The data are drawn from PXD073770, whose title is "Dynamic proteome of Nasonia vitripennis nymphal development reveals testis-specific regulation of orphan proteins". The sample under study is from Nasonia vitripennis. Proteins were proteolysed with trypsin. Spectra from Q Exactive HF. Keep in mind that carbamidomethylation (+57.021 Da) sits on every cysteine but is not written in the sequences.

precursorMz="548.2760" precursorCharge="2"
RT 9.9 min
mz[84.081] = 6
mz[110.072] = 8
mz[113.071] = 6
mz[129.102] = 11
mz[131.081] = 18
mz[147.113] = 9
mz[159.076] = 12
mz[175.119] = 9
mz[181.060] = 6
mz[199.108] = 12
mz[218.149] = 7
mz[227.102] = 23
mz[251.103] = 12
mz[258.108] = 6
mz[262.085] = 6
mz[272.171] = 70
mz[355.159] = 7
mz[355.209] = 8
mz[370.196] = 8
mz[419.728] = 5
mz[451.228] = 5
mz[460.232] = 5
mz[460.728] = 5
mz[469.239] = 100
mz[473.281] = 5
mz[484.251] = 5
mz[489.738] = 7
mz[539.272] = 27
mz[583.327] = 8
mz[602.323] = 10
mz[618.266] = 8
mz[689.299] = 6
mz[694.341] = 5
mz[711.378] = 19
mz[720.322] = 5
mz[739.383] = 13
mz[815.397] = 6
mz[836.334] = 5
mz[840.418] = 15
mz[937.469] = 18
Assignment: GTPEQVEHAK (firm)
Molecular formula: C46H74N14O17
Calculated monoisotopic mass: 1094.5356 Da
Precursor error: +1.7 ppm
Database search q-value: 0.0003
Observed mass: 1094.537 Da
Order taken from the database: G1-T2, Q5-V6
Annotation: {"84.081": "K-NH3 immonium", "110.072": "H immonium", "129.102": "y1-H2O", "131.081": "a2", "147.113": "y1", "159.076": "b2", "199.108": "int. TP", "218.149": "y2", "227.102": "int. PE", "258.108": "int. EQ", "355.159": "int. PEQ", "355.209": "y3", "460.232": "y8-H2O²⁺", "460.728": "y8-NH3²⁺", "469.239": "y8²⁺", "484.251": "y4", "539.272": "parent-H2O²⁺", "711.378": "y6", "840.418": "y7", "937.469": "y8"}